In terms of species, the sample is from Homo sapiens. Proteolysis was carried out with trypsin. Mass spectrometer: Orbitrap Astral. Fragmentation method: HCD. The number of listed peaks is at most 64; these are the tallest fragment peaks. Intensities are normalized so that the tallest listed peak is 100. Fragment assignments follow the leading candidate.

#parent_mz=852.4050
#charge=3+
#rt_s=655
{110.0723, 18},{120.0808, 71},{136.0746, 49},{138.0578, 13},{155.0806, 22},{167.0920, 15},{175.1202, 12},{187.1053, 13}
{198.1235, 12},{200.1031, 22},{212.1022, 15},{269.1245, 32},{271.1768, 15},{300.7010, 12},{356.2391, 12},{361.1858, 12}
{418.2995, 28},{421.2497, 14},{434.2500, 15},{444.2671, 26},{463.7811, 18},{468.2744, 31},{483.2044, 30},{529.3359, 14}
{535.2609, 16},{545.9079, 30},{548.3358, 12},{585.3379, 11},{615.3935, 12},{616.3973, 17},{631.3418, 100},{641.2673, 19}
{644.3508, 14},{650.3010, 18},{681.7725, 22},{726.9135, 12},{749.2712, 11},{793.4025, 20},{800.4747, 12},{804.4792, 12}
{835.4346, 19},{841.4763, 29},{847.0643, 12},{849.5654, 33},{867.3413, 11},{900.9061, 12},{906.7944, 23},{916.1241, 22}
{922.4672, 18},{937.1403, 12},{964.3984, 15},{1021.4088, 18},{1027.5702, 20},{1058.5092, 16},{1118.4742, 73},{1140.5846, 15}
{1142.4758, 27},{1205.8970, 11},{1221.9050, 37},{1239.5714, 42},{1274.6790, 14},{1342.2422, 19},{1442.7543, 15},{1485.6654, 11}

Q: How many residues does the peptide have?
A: Its length is 19 residues.

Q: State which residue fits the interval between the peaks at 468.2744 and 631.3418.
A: Observed 163.0674, residue mass 163.0633, matched to tyrosine (Y).

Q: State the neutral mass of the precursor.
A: 2554.193 Da, calculated as (m/z − 1.00728) × 3.

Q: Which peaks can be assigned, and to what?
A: [(175.12, "y(1) +R"), (535.26, "y(4) +SLC(cam)"), (650.30, "y(5) +D"), (867.34, "y(7) +GC(cam)"), (964.40, "y(8) +P"), (1021.41, "y(9) +G"), (1118.47, "y(10) +P"), (641.27, "y(11) 2+ +Y"), (468.27, "b(1) +(tmtpro)-Y"), (631.34, "b(2) +Y"), (841.48, "b(4) +PL"), (1274.68, "b(8)"), (212.10, "internal-GPG"), (120.08, "imm F"), (136.07, "imm Y")]

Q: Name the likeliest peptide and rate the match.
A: (tmtpro)-YYPLGQTFYPGPGC(cam)DSLC(cam)R
Certainty: 0.99

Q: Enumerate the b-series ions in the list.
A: b1, b2, b4 and b8.

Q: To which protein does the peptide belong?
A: IgGFc-binding protein (FCGBP, Q9Y6R7), residues 2398 to 2416.

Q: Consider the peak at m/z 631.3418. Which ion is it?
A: The ion observed at m/z 631.3418 is b(2). It represents the first 2 residues (YY), charge 1+.

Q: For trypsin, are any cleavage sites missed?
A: No missed cleavages.